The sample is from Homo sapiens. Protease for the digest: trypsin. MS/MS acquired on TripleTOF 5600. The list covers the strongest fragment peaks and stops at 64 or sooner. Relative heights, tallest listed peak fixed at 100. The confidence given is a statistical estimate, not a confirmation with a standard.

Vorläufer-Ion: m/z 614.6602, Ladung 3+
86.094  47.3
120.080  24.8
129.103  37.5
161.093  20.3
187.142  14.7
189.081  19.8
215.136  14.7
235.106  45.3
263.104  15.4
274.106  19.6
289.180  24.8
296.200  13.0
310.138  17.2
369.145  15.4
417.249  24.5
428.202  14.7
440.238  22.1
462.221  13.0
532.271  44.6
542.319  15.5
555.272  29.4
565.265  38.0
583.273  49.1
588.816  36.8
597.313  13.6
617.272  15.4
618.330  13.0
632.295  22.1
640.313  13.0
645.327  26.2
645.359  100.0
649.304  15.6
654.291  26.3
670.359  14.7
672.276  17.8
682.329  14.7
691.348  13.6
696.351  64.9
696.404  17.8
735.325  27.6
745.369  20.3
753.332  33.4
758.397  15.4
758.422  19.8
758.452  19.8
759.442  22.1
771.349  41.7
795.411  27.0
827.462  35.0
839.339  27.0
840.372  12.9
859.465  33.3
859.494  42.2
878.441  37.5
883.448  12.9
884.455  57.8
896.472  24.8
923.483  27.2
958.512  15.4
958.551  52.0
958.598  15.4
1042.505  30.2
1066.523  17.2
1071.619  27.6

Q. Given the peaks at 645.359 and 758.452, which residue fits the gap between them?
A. The distance between the peaks is 113.093, which fits the residue mass of leucine or isoleucine (L/I), 113.084.

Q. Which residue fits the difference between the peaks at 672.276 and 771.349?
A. Subtraction gives 99.073, which matches the residue mass of valine (V) (99.068).

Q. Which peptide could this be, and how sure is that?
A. {"TSPPDSSVIVTLLDQAAK": "secure, 99%"}

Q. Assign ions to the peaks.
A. 86.094 (imm L/I); 129.103 (y1-H2O); 161.093 (a2); 417.249 (y4); 532.271 (y5); 583.273 (internal PPDSSV); 645.359 (y6); 672.276 (b7); 753.332 (b8-H2O); 758.452 (y7); 771.349 (b8); 827.462 (y16++); 859.494 (y8); 958.551 (y9); 1066.523 (b11-H2O)

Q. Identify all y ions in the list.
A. y4, y5, y6, y7, y8, y9 and y16.